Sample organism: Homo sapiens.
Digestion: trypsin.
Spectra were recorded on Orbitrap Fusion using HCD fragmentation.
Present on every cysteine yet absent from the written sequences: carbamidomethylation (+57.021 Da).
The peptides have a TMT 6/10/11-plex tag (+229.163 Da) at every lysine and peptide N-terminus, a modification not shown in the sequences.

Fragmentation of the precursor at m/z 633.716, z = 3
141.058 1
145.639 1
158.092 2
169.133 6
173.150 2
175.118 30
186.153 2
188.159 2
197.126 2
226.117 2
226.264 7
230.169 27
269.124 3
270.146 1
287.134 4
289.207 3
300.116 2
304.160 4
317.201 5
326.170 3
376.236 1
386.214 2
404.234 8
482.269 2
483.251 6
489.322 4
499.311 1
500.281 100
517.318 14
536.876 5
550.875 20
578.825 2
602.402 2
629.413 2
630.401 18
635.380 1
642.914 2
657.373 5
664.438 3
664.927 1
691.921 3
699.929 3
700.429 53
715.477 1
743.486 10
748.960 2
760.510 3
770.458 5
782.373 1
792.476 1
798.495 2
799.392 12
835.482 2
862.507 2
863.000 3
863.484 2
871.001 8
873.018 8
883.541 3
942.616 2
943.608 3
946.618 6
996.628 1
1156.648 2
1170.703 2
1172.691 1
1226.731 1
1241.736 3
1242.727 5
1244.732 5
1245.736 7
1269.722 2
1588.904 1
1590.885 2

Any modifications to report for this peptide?
No, nothing to report.

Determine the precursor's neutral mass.
The m/z less the proton mass (1.00728), all multiplied by 3, is 1898.126 Da.

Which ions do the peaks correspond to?
175.12 -> y1, 304.16 -> y2, 500.28 -> y4, 799.39 -> y7, 1156.65 -> y8, 578.83 -> y8++, 1269.72 -> y9, 317.20 -> b1, 404.23 -> b2, 517.32 -> b3, 630.40 -> b4, 743.49 -> b5, 550.88 -> b6++, 642.91 -> b8++, 700.43 -> b9++, 748.96 -> b10++, 798.50 -> b11++, 158.09 -> y1-NH3, 287.13 -> y2-NH3, 482.27 -> y4-H2O, 483.25 -> y4-NH3, 782.37 -> y7-NH3, 499.31 -> b3-H2O, 289.21 -> a1, 376.24 -> a2, 489.32 -> a3, 602.40 -> a4, 300.12 -> internal PSD, 326.17 -> internal PVE, 657.37 -> internal KPSD, 230.17 -> tag ion

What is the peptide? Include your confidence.
SSIIIKPSDPVER
Match confidence: firm, 99%

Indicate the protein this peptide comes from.
Leucine zipper protein 1 (LUZP1, Q86V48), residues 877 to 889.

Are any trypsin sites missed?
No missed cleavages.

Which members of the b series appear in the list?
b1, b2, b3, b4, b5, b6, b8, b9, b10 and b11.

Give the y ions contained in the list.
y1, y2, y4, y7, y8 and y9.